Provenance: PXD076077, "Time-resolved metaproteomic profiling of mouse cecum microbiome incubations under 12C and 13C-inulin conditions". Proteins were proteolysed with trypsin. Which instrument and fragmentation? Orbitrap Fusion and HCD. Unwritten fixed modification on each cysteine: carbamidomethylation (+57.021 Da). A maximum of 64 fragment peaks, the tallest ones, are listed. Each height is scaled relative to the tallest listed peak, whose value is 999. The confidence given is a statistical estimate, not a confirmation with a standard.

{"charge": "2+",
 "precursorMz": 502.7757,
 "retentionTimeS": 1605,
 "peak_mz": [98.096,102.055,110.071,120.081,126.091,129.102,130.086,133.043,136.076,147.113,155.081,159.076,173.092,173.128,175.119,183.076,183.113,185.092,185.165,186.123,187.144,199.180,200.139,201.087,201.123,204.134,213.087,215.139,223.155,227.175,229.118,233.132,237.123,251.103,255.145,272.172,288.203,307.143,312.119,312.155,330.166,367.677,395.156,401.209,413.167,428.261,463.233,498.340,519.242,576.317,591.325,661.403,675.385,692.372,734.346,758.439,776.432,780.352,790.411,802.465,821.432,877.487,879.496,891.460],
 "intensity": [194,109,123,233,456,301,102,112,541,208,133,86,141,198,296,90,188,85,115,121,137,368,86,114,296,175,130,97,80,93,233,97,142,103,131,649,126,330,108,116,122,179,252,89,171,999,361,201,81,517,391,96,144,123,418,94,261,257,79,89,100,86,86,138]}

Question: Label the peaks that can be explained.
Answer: 147.113 -> y(1); 307.143 -> y(2); 463.233 -> y(4); 576.317 -> y(5); 675.385 -> y(6); 776.432 -> y(7); 891.460 -> y(8); 229.118 -> b(2); 330.166 -> b(3); 129.102 -> y(1)-18; 130.086 -> y(1)-17; 312.155 -> b(3)-18; 201.123 -> a(2); 133.043 -> Imm-C(cam)

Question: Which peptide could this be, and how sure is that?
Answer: {"LDTVIGVCK": "firm"}